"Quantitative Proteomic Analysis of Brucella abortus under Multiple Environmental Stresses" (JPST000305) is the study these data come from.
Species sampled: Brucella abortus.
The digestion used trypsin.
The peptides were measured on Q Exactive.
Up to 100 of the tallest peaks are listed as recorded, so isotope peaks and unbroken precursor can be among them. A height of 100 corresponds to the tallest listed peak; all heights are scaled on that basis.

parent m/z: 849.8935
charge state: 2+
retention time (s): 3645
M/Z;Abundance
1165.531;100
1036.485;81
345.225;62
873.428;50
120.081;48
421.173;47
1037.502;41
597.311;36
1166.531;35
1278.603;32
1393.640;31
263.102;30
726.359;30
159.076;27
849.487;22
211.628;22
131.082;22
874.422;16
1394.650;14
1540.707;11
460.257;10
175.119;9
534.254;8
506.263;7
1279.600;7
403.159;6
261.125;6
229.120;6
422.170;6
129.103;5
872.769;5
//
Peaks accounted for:
y1: 175.119
y3: 345.225
y4: 460.257
y5: 597.311
y6: 726.359
y7: 873.428
y8: 1036.485
y9: 1165.531
y10: 1278.603
y11: 1393.640
y12: 1540.707
b2: 159.076
b4: 421.173
b5: 534.254
b4-H2O: 403.159
a2: 131.082
a5: 506.263
DI internal: 229.120
FD internal: 263.102
imm F: 120.081
y9 isotope: 1166.531
y10 isotope: 1279.600
y11 isotope: 1394.650
Peptide matches:
1) SAFDIEYFEHDGLR (prob. 99%)
Molecular formula: C77H107N19O25
Cleavages seen: 11 of 13
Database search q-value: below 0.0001
Species: Brucella abortus
Precursor neutral mass: 1697.772 Da
Residues the ladder does not order: S1-A2, G12-L13